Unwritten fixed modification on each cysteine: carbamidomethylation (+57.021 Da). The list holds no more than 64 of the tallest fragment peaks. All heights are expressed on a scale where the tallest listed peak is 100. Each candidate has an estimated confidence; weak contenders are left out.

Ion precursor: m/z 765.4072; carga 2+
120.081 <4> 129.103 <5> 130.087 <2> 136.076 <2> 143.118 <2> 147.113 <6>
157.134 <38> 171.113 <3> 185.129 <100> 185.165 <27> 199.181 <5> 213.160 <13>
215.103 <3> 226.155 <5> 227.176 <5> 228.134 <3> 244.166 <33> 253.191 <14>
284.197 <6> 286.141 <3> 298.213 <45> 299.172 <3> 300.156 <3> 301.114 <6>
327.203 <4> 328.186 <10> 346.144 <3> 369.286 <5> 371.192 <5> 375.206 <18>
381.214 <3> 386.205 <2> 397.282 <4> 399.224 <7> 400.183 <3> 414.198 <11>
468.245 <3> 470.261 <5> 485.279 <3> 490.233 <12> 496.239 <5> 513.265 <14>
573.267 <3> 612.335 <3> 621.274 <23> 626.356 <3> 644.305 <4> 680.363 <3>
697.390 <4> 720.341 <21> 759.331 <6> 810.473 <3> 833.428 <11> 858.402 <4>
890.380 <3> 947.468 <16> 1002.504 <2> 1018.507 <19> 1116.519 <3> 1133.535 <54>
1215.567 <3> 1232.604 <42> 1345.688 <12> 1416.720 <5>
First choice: IAIVDANLVMDMPK, probability 99%
Theoretical neutral mass: 1528.7993 Da
Mass error: +0.3 ppm
Explained intensity: 84%
Cleavages seen: 13 of 13
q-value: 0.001
Protein match: Aldehyde-alcohol dehydrogenase (adhE, A0A6L9JRQ6)
Termini: one end was not made by the enzyme
Residues whose order the peaks leave open: none
Marked peaks:
129.103 y1-H2O
130.087 y1-NH3
147.113 y1
157.134 a2
185.129 b2
185.165 internal-IV-CO
213.160 internal-IV
215.103 internal-VD
226.155 y2-H2O
228.134 internal-NL
244.166 y2
284.197 internal-AIV
286.141 internal-VDA
298.213 b3
299.172 internal-ANL
301.114 internal-DAN
327.203 internal-NLV
328.186 internal-IVD
346.144 internal-VMD
369.286 a4
375.206 y3
397.282 b4
399.224 internal-AIVD
400.183 internal-VDAN
414.198 internal-DANL
490.233 y4
621.274 y5
680.363 b7-NH3
697.390 b7
720.341 y6
810.473 b8
833.428 y7
947.468 y8
1018.507 y9
1133.535 y10
1215.567 y11-NH3
1232.604 y11
1345.688 y12
1416.720 y13

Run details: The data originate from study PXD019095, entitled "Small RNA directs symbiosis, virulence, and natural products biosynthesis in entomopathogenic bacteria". Sample species: Photorhabdus laumondii. Peptides were generated by digestion with trypsin. Acquired on Q Exactive.